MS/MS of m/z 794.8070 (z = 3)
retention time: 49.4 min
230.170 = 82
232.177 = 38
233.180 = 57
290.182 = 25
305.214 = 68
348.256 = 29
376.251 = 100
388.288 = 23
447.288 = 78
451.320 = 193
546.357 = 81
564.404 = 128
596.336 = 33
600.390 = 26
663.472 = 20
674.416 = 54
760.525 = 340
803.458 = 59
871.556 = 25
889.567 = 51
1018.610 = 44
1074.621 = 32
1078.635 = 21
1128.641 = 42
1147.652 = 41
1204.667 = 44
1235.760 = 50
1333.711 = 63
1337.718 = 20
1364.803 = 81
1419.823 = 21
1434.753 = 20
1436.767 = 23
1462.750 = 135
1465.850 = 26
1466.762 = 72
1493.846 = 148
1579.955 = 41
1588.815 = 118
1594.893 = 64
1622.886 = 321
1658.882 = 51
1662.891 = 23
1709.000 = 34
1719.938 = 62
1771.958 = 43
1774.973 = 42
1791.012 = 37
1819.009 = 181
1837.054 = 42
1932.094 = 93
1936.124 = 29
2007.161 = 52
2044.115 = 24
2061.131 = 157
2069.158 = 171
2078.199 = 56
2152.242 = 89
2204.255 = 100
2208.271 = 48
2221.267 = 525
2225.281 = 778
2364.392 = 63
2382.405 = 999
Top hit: [TMTpro]-AAVQEK[TMTpro]EEEPVIK[TMTpro], high
Modifications: a TMTpro tag on the N-terminus, a TMTpro tag on K6 and a TMTpro tag on K13
Chemical formula: C88[13C]21H183N19[15N]6O32
Theoretical neutral mass: 2381.3988 Da
Mass error: +0.2 ppm
Share of listed intensity explained: 54%
Neutral mass: 2381.399 Da
Marked peaks:
305.214 → cleaved tag
348.256 → a1
376.251 → b1
447.288 → b2
451.320 → y1
546.357 → b3
564.404 → y2
663.472 → y3
674.416 → b4
760.525 → y4
803.458 → b5
871.556 → y5-H2O
889.567 → y5
1018.610 → y6
1147.652 → y7
1235.760 → b6
1364.803 → b7
1465.850 → a8
1493.846 → b8
1579.955 → y8
1594.893 → a9
1622.886 → b9
1709.000 → y9
1719.938 → b10
1791.012 → a11
1819.009 → b11
1837.054 → y10
1932.094 → b12
1936.124 → y11
2007.161 → y12
2382.405 → parent

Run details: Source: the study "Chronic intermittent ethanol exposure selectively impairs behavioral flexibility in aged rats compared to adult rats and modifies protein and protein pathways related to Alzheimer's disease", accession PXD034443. Organism(s): Rattus norvegicus. Experimental condition: material: hippocampus; time: aged (70 weeks old at start); tmt mix: ethanol gavage and water gavage rats; fraction: 22. Protein digestion was performed with trypsin. Source instrument: Q Exactive HF.